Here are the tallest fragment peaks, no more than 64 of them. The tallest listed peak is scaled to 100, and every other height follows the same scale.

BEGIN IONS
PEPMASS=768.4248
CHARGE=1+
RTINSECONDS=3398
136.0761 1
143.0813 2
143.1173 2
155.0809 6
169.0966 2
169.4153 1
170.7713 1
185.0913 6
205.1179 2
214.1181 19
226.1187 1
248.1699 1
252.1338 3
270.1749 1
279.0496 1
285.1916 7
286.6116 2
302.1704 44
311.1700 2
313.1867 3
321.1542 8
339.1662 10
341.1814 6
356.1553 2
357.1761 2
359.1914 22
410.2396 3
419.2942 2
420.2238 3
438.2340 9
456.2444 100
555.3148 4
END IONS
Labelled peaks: y5 = 456.2444, y3 = 302.1704, y4 = 359.1914, b3 = 214.1181, PGPS internal = 339.1662, y5-H2O = 438.2340, a4 = 285.1916, PS internal = 185.0913, y4-H2O = 341.1814, PG internal = 155.0809, y6 = 555.3148, b4 = 313.1867, PGP internal = 252.1338, b5 = 410.2396, b2 = 143.0813, y2 = 205.1179
Top candidate: AAAVPGPSV, probability 99%
Formula: C34H57N9O11 | Calculated monoisotopic mass: 767.4178 Da | Error: -0.3 ppm | Intensity explained: 88% | Backbone bonds with an ion: 6 of 8 | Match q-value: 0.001 | Protein: SWI/SNF-related matrix-associated actin-dependent regulator of chromatin subfamily A member 2 (SMARCA2, P51531) | Location: 299-307 | Taxon: Homo sapiens | Measured neutral mass: 767.418 Da

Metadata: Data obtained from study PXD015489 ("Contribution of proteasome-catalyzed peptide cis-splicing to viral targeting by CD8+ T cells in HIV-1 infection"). Source species: Homo sapiens. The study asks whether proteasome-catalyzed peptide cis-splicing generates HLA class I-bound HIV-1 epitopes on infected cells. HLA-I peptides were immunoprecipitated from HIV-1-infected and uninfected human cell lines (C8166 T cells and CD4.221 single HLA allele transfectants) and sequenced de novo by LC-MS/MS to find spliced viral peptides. Recorded for this sample: strain: CD4.221 HLA-C*03:03 transfectant; material: B cell line cells; treatment: HIV-1 NL4-3 infection; extract: HLA class I-bound peptides (W6/32 immunoprecipitation). Enzyme field: none; sample not digested. Instrument for these spectra: Orbitrap Fusion Lumos.